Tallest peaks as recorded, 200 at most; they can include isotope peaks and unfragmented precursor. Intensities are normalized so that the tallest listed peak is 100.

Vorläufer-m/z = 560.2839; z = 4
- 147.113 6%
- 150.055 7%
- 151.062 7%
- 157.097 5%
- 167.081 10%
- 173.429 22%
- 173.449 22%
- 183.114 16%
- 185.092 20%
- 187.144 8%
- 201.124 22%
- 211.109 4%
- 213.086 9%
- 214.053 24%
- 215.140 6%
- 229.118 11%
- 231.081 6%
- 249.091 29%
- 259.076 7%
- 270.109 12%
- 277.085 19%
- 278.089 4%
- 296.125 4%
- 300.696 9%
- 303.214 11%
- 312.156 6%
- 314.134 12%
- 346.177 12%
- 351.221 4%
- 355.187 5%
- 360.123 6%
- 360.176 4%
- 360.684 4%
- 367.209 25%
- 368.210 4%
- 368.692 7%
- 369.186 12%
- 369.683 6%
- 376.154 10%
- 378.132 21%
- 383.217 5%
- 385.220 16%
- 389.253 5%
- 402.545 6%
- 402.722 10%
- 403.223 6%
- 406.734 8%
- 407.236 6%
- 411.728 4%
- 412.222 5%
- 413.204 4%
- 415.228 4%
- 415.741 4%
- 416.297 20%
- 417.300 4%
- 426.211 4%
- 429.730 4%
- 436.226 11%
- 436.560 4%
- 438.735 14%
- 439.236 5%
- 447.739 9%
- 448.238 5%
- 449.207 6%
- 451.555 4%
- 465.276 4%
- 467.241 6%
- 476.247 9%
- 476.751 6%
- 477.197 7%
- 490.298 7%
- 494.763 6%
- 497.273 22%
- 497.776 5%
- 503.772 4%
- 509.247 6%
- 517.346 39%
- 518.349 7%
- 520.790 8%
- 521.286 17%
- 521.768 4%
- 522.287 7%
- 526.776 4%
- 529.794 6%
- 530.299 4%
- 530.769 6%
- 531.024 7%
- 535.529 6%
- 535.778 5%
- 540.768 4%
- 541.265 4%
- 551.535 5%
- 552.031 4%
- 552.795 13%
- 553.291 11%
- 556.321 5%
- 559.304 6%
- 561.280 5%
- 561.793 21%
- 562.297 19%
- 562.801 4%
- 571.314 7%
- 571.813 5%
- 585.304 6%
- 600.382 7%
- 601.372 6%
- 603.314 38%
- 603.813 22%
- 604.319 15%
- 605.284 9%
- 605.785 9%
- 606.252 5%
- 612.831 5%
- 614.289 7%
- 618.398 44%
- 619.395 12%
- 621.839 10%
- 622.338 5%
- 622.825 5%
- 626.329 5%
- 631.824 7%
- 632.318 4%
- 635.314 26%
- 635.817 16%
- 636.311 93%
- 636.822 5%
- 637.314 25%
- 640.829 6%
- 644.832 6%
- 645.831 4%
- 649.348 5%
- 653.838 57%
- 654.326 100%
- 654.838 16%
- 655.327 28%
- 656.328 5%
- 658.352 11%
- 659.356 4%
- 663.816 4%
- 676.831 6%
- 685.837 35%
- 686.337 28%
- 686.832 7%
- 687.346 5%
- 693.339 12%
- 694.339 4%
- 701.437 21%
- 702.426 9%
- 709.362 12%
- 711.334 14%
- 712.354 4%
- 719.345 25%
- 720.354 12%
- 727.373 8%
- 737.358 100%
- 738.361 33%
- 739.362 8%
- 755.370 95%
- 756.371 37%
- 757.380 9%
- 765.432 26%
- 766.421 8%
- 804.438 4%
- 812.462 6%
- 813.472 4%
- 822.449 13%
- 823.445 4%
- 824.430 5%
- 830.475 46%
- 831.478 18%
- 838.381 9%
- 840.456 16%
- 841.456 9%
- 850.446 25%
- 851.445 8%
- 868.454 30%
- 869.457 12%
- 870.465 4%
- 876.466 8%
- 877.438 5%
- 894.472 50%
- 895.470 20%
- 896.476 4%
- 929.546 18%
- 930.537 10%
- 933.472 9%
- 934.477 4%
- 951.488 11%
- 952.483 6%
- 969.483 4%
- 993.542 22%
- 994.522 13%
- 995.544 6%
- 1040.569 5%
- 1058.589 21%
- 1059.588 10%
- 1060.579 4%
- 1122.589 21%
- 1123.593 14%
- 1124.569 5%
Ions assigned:
y1	147.11
int. TL-CO	187.14
a2	201.12
b2-H2O	211.11
int. TL	215.14
b2	229.12
int. TM[+15.9949]-H2O	231.08
int. TM[+15.9949]	249.09
int. M[+15.9949]E-H2O	259.08
int. PGD	270.11
int. M[+15.9949]E	277.09
int. M[+15.9949]E M+1	278.09
y5-H2O 2+	300.70
y2	303.21
y6-CH4SO 2+	351.22
int. TM[+15.9949]E-H2O	360.12
b3-H2O	367.21
b3-H2O M+1	368.21
b7-H2O 2+	369.19
int. M[+15.9949]EV	376.15
int. TM[+15.9949]E	378.13
y6 2+	383.22
b3	385.22
y7-CH4SO 2+	415.74
y3	416.30
y3 M+1	417.30
int. RPGD	426.21
y7-H2O 2+	438.74
y7-H2O 2+ M+1	439.24
y7 2+	447.74
y7 2+ M+1	448.24
y8-CH4SO 2+	465.28
b9-H2O 2+	476.25
b9-H2O 2+ M+1	476.75
y8 2+	497.27
y8 2+ M+1	497.78
y4	517.35
y4 M+1	518.35
b5-H2O	521.29
b5-H2O M+1	522.29
y9-H2O 2+	552.80
y9-H2O 2+ M+1	553.29
y5-H2O	600.38
y5-NH3	601.37
y10-CH4SO 2+	603.31
y10-CH4SO 2+ M+1	603.81
y10-CH4SO 2+ M+2	604.32
b11-H2O 2+	614.29
y5	618.40
a6	626.33
y10 2+	635.31
y10 2+ M+1	635.82
b6-H2O	636.31
b6-H2O M+1	637.31
y11-CH4SO 2+	653.84
b6	654.33
b6 M+1	655.33
b6 M+2	656.33
b12-H2O 2+	663.82
y11-H2O 2+	676.83
y11 2+	685.84
y11 2+ M+1	686.34
y6-CH4SO	701.44
a7	727.37
b7	755.37
b7 M+1	756.37
b7 M+2	757.38
y6	765.43
y7-CH4SO	830.48
y7-CH4SO M+1	831.48
a8	840.46
a8 M+1	841.46
b8-H2O	850.45
b8-H2O M+1	851.45
b8	868.45
b8 M+1	869.46
b8 M+2	870.47
y7-H2O	876.47
y7-NH3	877.44
y7	894.47
y7 M+1	895.47
y7 M+2	896.48
y8-CH4SO	929.55
b9-H2O	951.49
b9-H2O M+1	952.48
y8	993.54
y9-CH4SO	1058.59
y9-CH4SO M+1	1059.59
y9	1122.59
y9 M+1	1123.59
Potential peptides:
1. EVRPGDTLTM[+15.9949]EVEM[+15.9949]TTLRK | high, 99%
Modified residues: oxidation on M10 and oxidation on M14
Chemical formula: C92H160N26O34S2
Calculated mass: 2237.1032 Da
Precursor error: +1.5 ppm
Matched intensity: 63%
From protein: 3-hydroxyacyl-[acyl-carrier-protein] dehydratase FabZ (fabZ, Q18CL9)
Organism: Clostridioides difficile
Order not fixed by the main ion series: E1-V2, P4-D6

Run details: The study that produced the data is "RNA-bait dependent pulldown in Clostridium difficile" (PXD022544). Biological source: Clostridioides difficile 630. RNA-binding proteins of Clostridium difficile strain 630 were captured from cell lysate with biotinylated bait RNAs on streptavidin beads and identified by mass spectrometry. The protease used was trypsin. Fragmentation was carried out by HCD, with Orbitrap Fusion as the instrument.